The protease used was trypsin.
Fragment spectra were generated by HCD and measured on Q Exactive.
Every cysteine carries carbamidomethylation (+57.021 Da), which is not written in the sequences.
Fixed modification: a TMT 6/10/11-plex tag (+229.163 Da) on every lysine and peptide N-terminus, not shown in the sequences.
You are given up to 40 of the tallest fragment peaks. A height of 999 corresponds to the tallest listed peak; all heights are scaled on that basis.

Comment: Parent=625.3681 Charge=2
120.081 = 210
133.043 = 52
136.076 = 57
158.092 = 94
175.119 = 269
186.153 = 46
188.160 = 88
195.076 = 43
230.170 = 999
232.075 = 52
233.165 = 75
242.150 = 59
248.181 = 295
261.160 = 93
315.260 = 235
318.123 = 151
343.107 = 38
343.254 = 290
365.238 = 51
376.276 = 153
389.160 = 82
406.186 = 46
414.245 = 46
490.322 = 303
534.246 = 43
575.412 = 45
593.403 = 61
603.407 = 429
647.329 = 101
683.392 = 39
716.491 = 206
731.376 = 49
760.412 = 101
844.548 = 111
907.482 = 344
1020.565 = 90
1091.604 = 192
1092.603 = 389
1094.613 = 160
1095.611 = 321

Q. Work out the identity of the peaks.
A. 175.12 -> y1 +R, 406.19 -> y3 +AC, 534.25 -> y4 +Q, 647.33 -> y5 +I, 760.41 -> y6 +I, 907.48 -> y7 +F, 343.25 -> b1 +L, 490.32 -> b2 +F, 603.41 -> b3 +I, 716.49 -> b4 +I, 844.55 -> b5 +Q, 158.09 -> y1-NH3, 318.12 -> y2-NH3, 389.16 -> y3-NH3, 315.26 -> a1, 575.41 -> a3, 232.08 -> internal AC, 233.17 -> internal FI-CO, 242.15 -> internal IQ, 261.16 -> internal FI, 120.08 -> imm(F), 133.04 -> imm(C(cam)), 230.17 -> intact tag

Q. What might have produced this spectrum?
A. LFIIQACR
P(correct): 0.85
Alternative assignments: IFIIQACR - 0.10

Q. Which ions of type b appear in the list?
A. b1, b2, b3, b4 and b5.

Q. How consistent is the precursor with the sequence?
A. The calculated m/z equals 625.3681; accordingly, the error equals +0.1 ppm.

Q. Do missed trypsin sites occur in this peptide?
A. No.